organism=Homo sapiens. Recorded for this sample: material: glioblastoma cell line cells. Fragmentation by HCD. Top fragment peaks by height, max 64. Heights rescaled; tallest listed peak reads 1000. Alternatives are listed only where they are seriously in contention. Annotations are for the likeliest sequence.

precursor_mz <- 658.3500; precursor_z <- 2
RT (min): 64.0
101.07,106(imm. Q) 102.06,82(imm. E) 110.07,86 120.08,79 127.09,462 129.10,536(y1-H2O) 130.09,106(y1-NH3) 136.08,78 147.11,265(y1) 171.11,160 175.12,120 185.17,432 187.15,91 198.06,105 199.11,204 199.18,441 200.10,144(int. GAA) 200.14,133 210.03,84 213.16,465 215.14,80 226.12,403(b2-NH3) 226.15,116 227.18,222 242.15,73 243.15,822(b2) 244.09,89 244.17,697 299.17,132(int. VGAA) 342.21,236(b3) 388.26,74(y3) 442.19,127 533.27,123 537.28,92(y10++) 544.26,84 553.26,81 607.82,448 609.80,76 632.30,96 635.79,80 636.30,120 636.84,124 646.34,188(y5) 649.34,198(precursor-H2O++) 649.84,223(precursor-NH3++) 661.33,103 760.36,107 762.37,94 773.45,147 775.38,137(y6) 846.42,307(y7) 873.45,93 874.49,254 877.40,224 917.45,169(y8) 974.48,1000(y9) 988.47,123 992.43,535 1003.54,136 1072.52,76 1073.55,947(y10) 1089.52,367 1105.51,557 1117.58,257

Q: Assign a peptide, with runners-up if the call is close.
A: (+43.01)-AKVGAAEEELQK
Probability: 90%
Could also be: AK(+43.01)VGAAEEELQK - 10%
The doubt is over which residue is modified.

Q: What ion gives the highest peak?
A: The peak at m/z 974.48 belongs to y9, i.e. the last 9 residues (GAAEEELQK), charge 1+.